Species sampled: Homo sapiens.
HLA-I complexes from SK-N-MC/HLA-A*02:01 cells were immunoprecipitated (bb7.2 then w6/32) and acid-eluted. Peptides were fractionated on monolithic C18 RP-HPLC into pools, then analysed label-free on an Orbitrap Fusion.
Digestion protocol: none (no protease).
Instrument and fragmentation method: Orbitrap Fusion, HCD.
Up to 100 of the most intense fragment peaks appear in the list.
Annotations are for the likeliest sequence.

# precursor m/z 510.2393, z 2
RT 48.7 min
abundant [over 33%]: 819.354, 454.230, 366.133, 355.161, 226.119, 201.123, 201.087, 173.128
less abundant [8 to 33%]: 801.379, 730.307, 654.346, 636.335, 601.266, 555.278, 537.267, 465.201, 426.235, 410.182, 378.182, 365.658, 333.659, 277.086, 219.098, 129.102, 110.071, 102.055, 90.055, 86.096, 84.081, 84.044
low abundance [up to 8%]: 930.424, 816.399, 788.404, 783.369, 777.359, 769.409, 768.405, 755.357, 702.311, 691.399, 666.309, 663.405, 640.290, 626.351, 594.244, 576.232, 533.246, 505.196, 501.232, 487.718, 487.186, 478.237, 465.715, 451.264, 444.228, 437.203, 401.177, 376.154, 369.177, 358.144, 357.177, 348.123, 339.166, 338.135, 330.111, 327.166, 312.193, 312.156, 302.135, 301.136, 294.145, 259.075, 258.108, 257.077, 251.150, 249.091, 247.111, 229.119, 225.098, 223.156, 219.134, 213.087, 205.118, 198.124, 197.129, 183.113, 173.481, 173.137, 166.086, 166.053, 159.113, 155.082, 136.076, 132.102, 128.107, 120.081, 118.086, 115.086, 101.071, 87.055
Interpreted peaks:
90.06,y1 +A
219.10,y2 +E
366.13,y3 +M(ox)
465.20,y4 +V
594.24,y5 +E
819.35,y7 +PQ
201.12,b2 +SL
426.24,b4 +PQ
555.28,b5 +E
654.35,b6 +V
801.38,b7 +M(ox)
930.42,b8 +E
201.09,y2-H2O
302.14,y3-CH4SO
348.12,y3-H2O
576.23,y5-H2O
755.36,y7-CH4SO
183.11,b2-H2O
537.27,b5-H2O
636.34,b6-H2O
783.37,b7-H2O
173.13,a2
626.35,a6
478.24,precursor-CH4SO 2+
501.23,precursor-H2O 2+
198.12,int PQ-CO
226.12,int PQ
229.12,int EV
247.11,int VM(ox)
249.09,int M(ox)E-CO
258.11,int QE
259.08,int M(ox)E-H2O
277.09,int M(ox)E
339.17,int QEV-H2O
355.16,int PQE
357.18,int QEV
358.14,int EVM(ox)-H2O
376.15,int EVM(ox)
454.23,int PQEV
505.20,int EVM(ox)E
601.27,int PQEVM(ox)
730.31,int PQEVM(ox)E
84.04,E-H2O immonium
86.10,L/I immonium
101.07,Q immonium
102.06,E immonium
Rank 1: SLPQEVM(ox)EA - 99%
Mods: oxidation on M7; Mass error: -0.1 ppm; Explained intensity: 74%; Order not shown by the fragments: S1-L2, P3-Q4